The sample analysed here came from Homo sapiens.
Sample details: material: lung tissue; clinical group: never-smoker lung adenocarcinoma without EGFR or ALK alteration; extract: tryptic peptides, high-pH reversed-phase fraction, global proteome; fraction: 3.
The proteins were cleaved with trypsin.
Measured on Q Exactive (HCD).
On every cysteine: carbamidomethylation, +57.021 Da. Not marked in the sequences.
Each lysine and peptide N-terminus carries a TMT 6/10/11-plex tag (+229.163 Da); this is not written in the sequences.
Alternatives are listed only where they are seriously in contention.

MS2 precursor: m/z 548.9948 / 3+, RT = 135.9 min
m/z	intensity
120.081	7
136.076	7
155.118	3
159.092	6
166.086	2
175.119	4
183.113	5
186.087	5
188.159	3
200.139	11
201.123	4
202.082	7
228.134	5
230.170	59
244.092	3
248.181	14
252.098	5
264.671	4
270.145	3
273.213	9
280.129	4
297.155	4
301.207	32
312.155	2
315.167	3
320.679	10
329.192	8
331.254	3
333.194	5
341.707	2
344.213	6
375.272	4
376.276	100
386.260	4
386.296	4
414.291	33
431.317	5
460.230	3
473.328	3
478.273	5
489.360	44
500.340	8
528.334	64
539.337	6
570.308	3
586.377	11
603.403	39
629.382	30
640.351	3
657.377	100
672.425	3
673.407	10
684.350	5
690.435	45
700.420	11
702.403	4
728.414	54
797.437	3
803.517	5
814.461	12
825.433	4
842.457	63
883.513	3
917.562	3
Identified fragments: y1 (376.28), y2 (489.36), y3 (603.40), y4 (690.44), y5 (803.52), y6 (917.56), b1 (301.21), b2 (414.29), b3 (528.33), b4 (657.38), b5 (728.41), b6 (842.46), y3-NH3 (586.38), y4-H2O (672.43), y4-NH3 (673.41), b4-NH3 (640.35), b6-NH3 (825.43), a1 (273.21), a2 (386.30), a3 (500.34), a4 (629.38), a5 (700.42), a6 (814.46), internal LS-H2O (183.11), internal AN (186.09), internal LN-CO (200.14), internal LS (201.12), internal SN (202.08), internal LN (228.13), internal NE (244.09), internal NLS-H2O (297.16), internal NLS (315.17), whole tag (230.17)
Best hit: ALNEANLSNLK (0.99)
PTMs: only the fixed ones | Chemical formula: C66[13C]8H127N17[15N]2O22 | Mass error: +0.8 ppm | Intensity explained: 84% | Backbone bonds with an ion: 10 of 10 | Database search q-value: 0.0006 | Organism: Homo sapiens | Cleavage: one end was not made by the enzyme | Residues whose order the peaks leave open: none